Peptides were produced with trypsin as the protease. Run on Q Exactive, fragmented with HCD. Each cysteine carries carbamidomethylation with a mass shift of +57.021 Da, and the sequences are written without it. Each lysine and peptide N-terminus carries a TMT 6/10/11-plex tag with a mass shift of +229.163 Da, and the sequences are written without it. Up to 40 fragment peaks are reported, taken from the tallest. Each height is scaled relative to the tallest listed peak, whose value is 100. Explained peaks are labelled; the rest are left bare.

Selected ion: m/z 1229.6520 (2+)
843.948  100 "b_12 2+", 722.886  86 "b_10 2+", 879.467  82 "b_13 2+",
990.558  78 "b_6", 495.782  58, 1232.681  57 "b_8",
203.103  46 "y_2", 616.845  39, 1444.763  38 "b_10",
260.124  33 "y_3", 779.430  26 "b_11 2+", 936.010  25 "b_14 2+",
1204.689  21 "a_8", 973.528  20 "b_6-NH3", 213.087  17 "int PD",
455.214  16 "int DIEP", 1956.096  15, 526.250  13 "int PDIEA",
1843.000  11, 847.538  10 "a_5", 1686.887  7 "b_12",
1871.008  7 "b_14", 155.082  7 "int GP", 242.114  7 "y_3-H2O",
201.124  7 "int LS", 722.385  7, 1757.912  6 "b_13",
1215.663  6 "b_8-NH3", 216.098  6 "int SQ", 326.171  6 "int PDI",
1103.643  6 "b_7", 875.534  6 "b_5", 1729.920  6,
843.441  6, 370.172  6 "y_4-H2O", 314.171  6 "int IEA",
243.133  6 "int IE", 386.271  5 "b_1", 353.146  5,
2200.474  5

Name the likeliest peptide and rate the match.
RFQTIDIEPDIEALLSQGPS
Probability correct: 99%

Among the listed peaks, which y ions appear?
y2 and y3.

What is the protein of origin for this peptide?
Glutathione peroxidase 1 (GPX1, P07203), residues 182 to 201.

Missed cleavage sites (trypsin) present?
Cleavage did not occur after R1; the total is 1.